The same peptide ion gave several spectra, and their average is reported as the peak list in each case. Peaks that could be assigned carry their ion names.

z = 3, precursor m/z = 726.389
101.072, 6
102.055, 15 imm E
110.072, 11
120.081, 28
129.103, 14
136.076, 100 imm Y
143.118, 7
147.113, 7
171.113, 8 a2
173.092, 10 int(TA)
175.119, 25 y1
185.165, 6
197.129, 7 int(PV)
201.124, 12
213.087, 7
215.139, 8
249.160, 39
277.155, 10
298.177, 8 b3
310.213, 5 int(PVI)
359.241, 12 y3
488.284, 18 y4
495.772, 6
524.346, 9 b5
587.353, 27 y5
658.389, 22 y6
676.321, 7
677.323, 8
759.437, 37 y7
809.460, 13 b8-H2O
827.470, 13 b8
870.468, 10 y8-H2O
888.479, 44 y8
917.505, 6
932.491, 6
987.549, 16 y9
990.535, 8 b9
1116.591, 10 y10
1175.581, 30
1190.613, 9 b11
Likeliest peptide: TPVILMTAYAEVETAVEALR
Confidence in the match: very high, 99%
Not ruled out: none in contention
Elemental formula: C97H161N23O31S | Bonds covered: 13 of 19 | Taxon: Escherichia coli

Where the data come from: The sample analysed here came from Escherichia coli. Note that fragmentation was by HCD.